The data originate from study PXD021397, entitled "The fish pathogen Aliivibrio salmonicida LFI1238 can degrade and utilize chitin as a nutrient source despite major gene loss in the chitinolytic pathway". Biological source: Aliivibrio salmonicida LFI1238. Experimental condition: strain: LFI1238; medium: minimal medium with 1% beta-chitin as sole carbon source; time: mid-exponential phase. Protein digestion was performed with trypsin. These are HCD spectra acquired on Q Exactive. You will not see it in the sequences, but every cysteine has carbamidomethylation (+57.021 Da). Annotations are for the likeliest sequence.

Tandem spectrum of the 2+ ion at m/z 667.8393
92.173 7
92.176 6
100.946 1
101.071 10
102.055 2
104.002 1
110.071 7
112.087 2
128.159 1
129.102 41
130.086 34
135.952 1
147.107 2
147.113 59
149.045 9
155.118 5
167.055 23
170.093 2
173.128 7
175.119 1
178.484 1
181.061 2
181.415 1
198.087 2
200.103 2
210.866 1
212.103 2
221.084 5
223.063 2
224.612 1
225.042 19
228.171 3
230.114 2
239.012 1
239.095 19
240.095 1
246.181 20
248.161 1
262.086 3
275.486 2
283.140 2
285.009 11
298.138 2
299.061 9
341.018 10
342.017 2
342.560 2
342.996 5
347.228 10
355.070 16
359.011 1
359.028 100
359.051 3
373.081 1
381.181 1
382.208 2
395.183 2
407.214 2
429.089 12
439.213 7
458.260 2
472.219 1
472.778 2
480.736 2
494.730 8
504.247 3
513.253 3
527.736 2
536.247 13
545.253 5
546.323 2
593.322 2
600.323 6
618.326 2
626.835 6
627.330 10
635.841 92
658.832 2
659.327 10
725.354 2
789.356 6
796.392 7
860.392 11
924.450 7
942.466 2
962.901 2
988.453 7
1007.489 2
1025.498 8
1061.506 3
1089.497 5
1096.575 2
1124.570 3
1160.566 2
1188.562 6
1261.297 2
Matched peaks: 147.113 is y1+ | 246.181 is y2+ | 347.228 is y3+ | 546.323 is y5+ | 472.778 is y8++ | 262.086 is b2+ | 789.356 is b6+ | 395.183 is b6++ | 860.392 is b7+ | 988.453 is b8+ | 494.730 is b8++ | 1089.497 is b9+ | 545.253 is b9++ | 1188.562 is b10+ | 129.102 is y1-H2O+ | 130.086 is y1-NH3+ | 228.171 is y2-H2O+ | 458.260 is y4-NH3+ | 198.087 is b2-CH4SO+ | 725.354 is b6-CH4SO+ | 796.392 is b7-CH4SO+ | 924.450 is b8-CH4SO+ | 1025.498 is b9-CH4SO+ | 536.247 is b9-H2O++ | 1124.570 is b10-CH4SO+ | 1061.506 is a9+ | 1160.566 is a10+ | 635.841 is p-CH4SO++ | 658.832 is p-H2O++ | 659.327 is p-NH3++ | 101.071 is immonium Q | 102.055 is immonium E | 112.087 is immonium R-NH3
Putative peptide: NM(ox)ERELAQTVK
Estimated confidence: 0.99
Error: -1.5 ppm
Cleavages seen: 7 of 10
From protein: Trigger factor (tig, B6EHK2)
Protein positions: 272-282
Taxon: Aliivibrio salmonicida
Neutral mass: 1333.664 Da
Residues the ladder does not order: N1-M2, R4-L6